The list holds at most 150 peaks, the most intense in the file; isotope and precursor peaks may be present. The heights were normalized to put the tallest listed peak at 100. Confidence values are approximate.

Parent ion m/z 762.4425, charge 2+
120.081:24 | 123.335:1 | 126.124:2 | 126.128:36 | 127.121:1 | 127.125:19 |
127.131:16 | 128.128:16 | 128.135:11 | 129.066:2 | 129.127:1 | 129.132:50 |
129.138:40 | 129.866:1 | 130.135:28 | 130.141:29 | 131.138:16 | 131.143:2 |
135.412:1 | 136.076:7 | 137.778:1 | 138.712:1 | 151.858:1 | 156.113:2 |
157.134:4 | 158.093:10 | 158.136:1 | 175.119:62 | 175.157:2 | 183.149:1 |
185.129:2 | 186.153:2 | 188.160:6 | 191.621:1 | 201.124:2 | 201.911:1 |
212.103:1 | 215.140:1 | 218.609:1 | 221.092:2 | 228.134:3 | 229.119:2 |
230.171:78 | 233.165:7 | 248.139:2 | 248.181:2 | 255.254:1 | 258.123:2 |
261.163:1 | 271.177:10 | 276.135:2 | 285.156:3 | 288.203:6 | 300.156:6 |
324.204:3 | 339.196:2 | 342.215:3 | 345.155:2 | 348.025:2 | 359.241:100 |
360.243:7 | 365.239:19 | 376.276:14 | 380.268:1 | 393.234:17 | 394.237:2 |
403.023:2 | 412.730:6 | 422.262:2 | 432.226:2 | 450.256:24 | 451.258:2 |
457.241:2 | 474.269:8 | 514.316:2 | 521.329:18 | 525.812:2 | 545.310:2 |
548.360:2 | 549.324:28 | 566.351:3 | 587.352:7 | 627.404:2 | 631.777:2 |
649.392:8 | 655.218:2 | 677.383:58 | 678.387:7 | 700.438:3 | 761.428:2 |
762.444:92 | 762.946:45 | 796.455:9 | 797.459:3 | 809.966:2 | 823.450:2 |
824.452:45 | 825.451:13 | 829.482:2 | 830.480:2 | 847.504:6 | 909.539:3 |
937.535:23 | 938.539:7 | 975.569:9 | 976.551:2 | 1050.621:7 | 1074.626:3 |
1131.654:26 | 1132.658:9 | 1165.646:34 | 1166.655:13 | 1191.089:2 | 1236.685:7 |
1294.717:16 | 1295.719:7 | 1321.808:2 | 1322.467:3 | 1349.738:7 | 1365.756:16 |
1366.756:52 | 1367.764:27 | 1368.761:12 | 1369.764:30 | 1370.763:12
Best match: [TMT6plex]-YGVQFILDALR (0.99)
Calculated mass: 1522.8711 Da
Mass error: -0.4 ppm
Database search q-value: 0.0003
Species: Homo sapiens
Residues whose order the peaks leave open: none
Marked peaks: Imm-F = 120.081, reporter = 126.124, reporter = 126.128, reporter = 127.121, reporter = 127.125, reporter = 127.131, reporter = 128.128, reporter = 128.135, reporter = 129.127, reporter = 129.132, reporter = 129.138, reporter = 130.135, reporter = 130.141, reporter = 131.138, reporter = 131.143, Imm-Y = 136.076, int(AL-CO) = 157.134, y1-NH3 = 158.093, y1 = 175.119, int(AL) = 185.129, int(LD-CO) = 201.124, int(VQ) = 228.134, int(LD) = 229.119, whole tag = 230.171, int(FI-CO) = 233.165, int(QF-CO) = 248.139, int(FI) = 261.163, y2-NH3 = 271.177, int(QF) = 276.135, int(GVQ) = 285.156, y2 = 288.203, int(LDA) = 300.156, y3-NH3 = 342.215, y3 = 359.241, y3 13C = 360.243, a1 = 365.239, b1 = 393.234, b1 13C = 394.237, a2 = 422.262, int(GVQF) = 432.226, b2 = 450.256, b2 13C = 451.258, y4-NH3 = 457.241, y4 = 474.269, a3 = 521.329, b3 = 549.324, y5 = 587.352, a4 = 649.392, b4 = 677.383, b4 13C = 678.387, y6 = 700.438, precursor++ = 762.444, precursor++ 13C = 762.946, a5 = 796.455, a5 13C = 797.459, b5 = 824.452, b5 13C = 825.451, y7 = 847.504, a6 = 909.539, b6 = 937.535, b6 13C = 938.539, y8 = 975.569, b7 = 1050.621, y9 = 1074.626, y10 = 1131.654, y10 13C = 1132.658, b8 = 1165.646, b8 13C = 1166.655, b9 = 1236.685

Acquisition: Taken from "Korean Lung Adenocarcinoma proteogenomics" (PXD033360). The sample comes from Homo sapiens. Sample details: material: lung tissue; clinical group: never-smoker lung adenocarcinoma without EGFR or ALK alteration; extract: tryptic peptides, high-pH reversed-phase fraction, global proteome; fraction: 5. Enzyme used for proteolysis: trypsin. Which instrument and fragmentation? Q Exactive and HCD.